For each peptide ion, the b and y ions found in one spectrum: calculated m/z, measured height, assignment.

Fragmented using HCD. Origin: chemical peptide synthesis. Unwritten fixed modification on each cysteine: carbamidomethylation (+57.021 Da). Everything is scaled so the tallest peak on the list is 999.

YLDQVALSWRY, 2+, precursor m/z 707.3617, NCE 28
277.1547[250] [b2],
338.1823[70] [y2],
392.1816[150] [b3],
520.2402[140] [b4],
524.2616[120] [y3],
611.2936[410] [y4],
616.8248[30] [b10²⁺],
619.3086[130] [b5],
690.3457[80] [b6],
724.3777[330] [y5],
795.4148[999] [y6],
803.4298[30] [b7],
894.4832[360] [y7],
1022.5418[180] [y8],
1137.5687[619] [y9],
1250.6528[50] [y10]

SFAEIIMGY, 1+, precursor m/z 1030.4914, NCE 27
235.1077[70] [b2],
239.1026[30] [y2],
306.1448[150] [b3],
370.1431[90] [y3],
435.1874[819] [b4],
483.2272[60] [y4],
548.2715[999] [b5],
596.3112[30] [y5],
661.3555[350] [b6],
792.3961[60] [b7],
849.4175[30] [b8]

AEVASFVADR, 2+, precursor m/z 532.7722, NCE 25
175.1190[60] [y1],
201.0870[989] [b2],
290.1459[50] [y2],
300.1554[519] [b3],
347.6796[20] [y6²⁺],
361.1830[170] [y3],
371.1925[170] [b4],
383.1981[10] [y7²⁺],
432.7323[150] [y8²⁺],
458.2245[50] [b5],
460.2514[260] [y4],
497.2536[20] [y9²⁺],
605.2930[30] [b6],
607.3198[330] [y5],
694.3519[899] [y6],
704.3614[20] [b7],
765.3890[999] [y7],
864.4574[669] [y8]

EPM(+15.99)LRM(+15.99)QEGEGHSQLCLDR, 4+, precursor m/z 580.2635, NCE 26
175.1190[90] [y1],
290.1459[10] [y2],
403.2299[30] [y3],
446.2213[20] [y7²⁺],
514.7507[50] [y8²⁺],
543.2615[160] [y9²⁺],
559.2436[60] [y14³⁺],
563.2606[140] [y4],
607.7828[70] [y10²⁺],
611.2773[729] [y15³⁺],
636.2935[999] [y11²⁺],
648.9720[450] [y16³⁺],
676.3447[100] [y5],
697.9838[190] [y17³⁺],
700.8148[270] [y12²⁺],
730.3347[20] [y18³⁺],
764.8441[100] [y13²⁺],
804.4033[20] [y6],
838.3618[80] [y14²⁺],
891.4353[130] [y7]

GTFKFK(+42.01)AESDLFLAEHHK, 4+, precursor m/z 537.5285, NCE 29
147.1128[140] [y1],
159.0764[370] [b2],
284.1717[150] [y2],
311.1588[30] [y5²⁺],
367.7008[160] [y6²⁺],
421.2306[180] [y3],
441.2350[200] [y7²⁺],
497.7771[130] [y8²⁺],
533.2802[190] [b14³⁺],
550.2732[190] [y4],
555.2905[50] [y9²⁺],
581.3082[50] [b5],
598.8066[320] [y10²⁺],
614.6563[150] [y15³⁺],
621.3104[669] [y5],
663.3279[240] [y11²⁺],
663.6791[999] [y16³⁺],
698.8464[360] [y12²⁺],
734.3944[549] [y6],
751.4138[40] [b6],
783.8992[100] [y13²⁺],
822.4509[40] [b7],
857.4334[300] [y14²⁺],
881.4628[310] [y7],
1109.5739[100] [y9]

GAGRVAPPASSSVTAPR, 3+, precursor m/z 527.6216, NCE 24
175.1190[20] [y1],
256.6506[20] [b6²⁺],
272.1717[120] [y2],
305.1770[410] [b7²⁺],
315.6821[30] [y6²⁺],
343.2088[210] [y3],
353.7034[350] [b8²⁺],
359.1981[40] [y7²⁺],
389.2219[480] [b9²⁺],
402.7141[50] [y8²⁺],
432.7379[330] [b10²⁺],
441.2568[20] [b5],
444.2565[999] [y4],
476.2540[130] [b11²⁺],
486.7591[20] [y10²⁺],
512.2939[410] [b6],
519.7700[110] [b12²⁺],
535.2855[270] [y11²⁺],
543.3250[410] [y5],
569.3042[80] [b13²⁺],
609.3467[50] [b7],
619.8280[110] [b14²⁺],
620.3383[70] [y13²⁺],
630.3569[360] [y6],
717.3890[220] [y7],
777.4366[260] [b9],
804.4210[280] [y8],
864.4686[110] [b10],
875.4581[90] [y9],
951.5007[50] [b11],
972.5109[70] [y10],
1038.5327[40] [b12]

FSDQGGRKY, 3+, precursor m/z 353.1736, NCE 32
182.0812[100] [y1],
235.1077[20] [b2],
262.1530[20] [y4²⁺],
290.6637[30] [y5²⁺],
310.1761[70] [y2],
354.6930[40] [y6²⁺],
412.2065[80] [y7²⁺],
455.7225[90] [y8²⁺],
466.2773[30] [y3],
523.2987[140] [y4],
580.3202[999] [y5],
708.3787[310] [y6],
823.4057[30] [y7]

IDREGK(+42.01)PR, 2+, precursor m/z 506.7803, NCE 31
175.1190[50] [y1],
229.1183[40] [b2],
272.1717[90] [y2],
385.2194[60] [b3],
392.7249[999] [y6²⁺],
450.2383[60] [y7²⁺],
499.2987[160] [y4],
514.2620[40] [b4],
571.2834[20] [b5],
628.3413[170] [y5],
741.3890[230] [b6],
838.4418[30] [b7]

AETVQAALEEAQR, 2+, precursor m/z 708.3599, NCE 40
175.1190[769] [y1],
201.0870[999] [b2],
302.1347[589] [b3],
303.1775[110] [y2],
374.2146[390] [y3],
503.2572[380] [y4],
632.2998[340] [y5],
745.3839[330] [y6],
816.4210[559] [y7],
887.4581[729] [y8],
1015.5167[529] [y9],
1114.5851[110] [y10],
1215.6328[60] [y11]

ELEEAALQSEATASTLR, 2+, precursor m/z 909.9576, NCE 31
175.1190[250] [y1],
243.1339[310] [b2],
372.1765[210] [b3],
389.2507[100] [y3],
476.2827[190] [y4],
501.2191[70] [b4],
547.3198[160] [y5],
572.2562[140] [b5],
643.2933[330] [b6],
648.3675[160] [y6],
719.4046[270] [y7],
756.3774[100] [b7],
848.4472[240] [y8],
935.4792[999] [y9],
1063.5378[849] [y10],
1176.6219[799] [y11],
1247.6591[579] [y12],
1318.6962[280] [y13],
1447.7388[160] [y14]

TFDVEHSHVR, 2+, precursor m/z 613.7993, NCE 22
175.1190[460] [y1],
249.1234[310] [b2],
364.1503[859] [b3],
432.2278[470] [y7²⁺],
489.7412[999] [y8²⁺],
498.2783[430] [y4],
563.2755[320] [y9²⁺],
592.2613[360] [b5],
635.3372[779] [y5],
729.3203[280] [b6],
764.3798[739] [y6],
863.4482[260] [y7],
978.4752[869] [y8],
1052.4796[350] [b9]